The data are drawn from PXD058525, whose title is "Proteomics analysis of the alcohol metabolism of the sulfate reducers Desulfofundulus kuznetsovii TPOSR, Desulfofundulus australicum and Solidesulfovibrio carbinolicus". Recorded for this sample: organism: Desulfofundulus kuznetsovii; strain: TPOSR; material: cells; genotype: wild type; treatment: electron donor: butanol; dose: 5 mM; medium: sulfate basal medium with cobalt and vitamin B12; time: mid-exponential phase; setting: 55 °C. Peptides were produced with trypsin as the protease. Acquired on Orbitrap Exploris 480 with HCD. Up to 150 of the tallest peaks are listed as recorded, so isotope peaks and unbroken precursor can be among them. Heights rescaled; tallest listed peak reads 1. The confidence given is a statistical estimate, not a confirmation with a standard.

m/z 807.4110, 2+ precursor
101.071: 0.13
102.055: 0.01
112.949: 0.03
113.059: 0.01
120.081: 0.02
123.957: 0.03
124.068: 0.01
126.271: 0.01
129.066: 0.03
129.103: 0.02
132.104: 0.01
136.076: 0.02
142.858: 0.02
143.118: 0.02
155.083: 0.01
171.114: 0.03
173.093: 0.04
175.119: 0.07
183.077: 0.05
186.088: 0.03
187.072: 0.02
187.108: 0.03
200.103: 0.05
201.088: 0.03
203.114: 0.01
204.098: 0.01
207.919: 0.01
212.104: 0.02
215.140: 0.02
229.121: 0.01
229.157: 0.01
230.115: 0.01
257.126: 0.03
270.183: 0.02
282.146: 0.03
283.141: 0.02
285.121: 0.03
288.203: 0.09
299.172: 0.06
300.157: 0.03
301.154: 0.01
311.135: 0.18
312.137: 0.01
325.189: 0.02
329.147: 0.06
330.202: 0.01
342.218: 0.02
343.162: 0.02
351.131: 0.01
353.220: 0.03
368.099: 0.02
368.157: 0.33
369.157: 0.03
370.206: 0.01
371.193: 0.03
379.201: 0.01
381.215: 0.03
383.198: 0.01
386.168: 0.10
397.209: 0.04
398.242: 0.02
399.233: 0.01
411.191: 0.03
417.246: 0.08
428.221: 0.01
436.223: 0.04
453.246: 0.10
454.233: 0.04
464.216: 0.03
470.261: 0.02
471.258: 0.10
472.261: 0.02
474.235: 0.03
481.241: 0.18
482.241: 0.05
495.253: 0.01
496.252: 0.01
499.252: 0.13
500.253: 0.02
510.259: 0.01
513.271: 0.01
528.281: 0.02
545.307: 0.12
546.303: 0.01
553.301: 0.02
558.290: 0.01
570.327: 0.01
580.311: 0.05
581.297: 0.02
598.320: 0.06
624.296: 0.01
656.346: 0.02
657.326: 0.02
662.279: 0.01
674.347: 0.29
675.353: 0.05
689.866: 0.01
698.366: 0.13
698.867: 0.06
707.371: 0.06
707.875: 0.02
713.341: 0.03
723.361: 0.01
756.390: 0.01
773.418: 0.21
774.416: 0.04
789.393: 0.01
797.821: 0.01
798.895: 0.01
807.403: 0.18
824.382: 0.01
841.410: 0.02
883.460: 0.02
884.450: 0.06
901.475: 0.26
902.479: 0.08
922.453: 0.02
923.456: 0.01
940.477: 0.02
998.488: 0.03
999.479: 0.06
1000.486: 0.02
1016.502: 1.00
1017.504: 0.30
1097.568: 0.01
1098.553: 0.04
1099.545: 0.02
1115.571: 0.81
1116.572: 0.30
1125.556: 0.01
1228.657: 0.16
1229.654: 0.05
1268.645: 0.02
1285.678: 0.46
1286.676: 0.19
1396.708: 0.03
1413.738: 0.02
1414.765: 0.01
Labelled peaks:
175.119,y1 +R
288.203,y2 +L
417.246,y3 +E
545.307,y4 +Q
674.347,y5 +E
773.418,y6 +V
901.475,y7 +Q
1016.502,y8 +D
1115.571,y9 +V
558.290,y9++
1228.657,y10 +L
1285.678,y11 +G
1413.738,y12 +Q
707.371,y12++
201.088,b2 +EA
329.147,b3 +Q
386.168,b4 +G
499.252,b5 +L
598.320,b6 +V
713.341,b7 +D
841.410,b8 +Q
940.477,b9 +V
399.233,y3-H2O
528.281,y4-NH3
657.326,y5-NH3
756.390,y6-NH3
883.460,y7-H2O
884.450,y7-NH3
998.488,y8-H2O
999.479,y8-NH3
1097.568,y9-H2O
1098.553,y9-NH3
1268.645,y11-NH3
1396.708,y12-NH3
698.366,y12-H2O++
183.077,b2-H2O
311.135,b3-H2O
368.157,b4-H2O
481.241,b5-H2O
580.311,b6-H2O
581.297,b6-NH3
824.382,b8-NH3
102.055,a1
173.093,a2
301.154,a3
471.258,a5
570.327,a6
798.895,prec-NH3++
143.118,int GL-CO
171.114,int GL
186.088,int QG
200.103,int AQ
229.121,int VE
257.126,int AQG
270.183,int GLV
299.172,int QGL
343.162,int VDQ
370.206,int AQGL
371.193,int QEL
398.242,int QGLV
101.071,Imm-Q
312.137,b3-H2O isotope
369.157,b4-H2O isotope
472.261,a5 isotope
482.241,b5-H2O isotope
500.253,b5 isotope
675.353,y5 isotope
698.867,y12-H2O++ isotope
707.875,y12++ isotope
774.416,y6 isotope
902.479,y7 isotope
1000.486,y8-NH3 isotope
1017.504,y8 isotope
1116.572,y9 isotope
1229.654,y10 isotope
1286.676,y11 isotope
Possible peptides:
  EAQGLVDQVEQELR: 0.99
PTMs: none | Formula: C67H112N20O26 | Theoretical neutral mass: 1612.8057 Da | Precursor error: +1.1 ppm | Matched intensity: 84% | Cleavages seen: 12 of 13 | Neutral mass: 1612.807 Da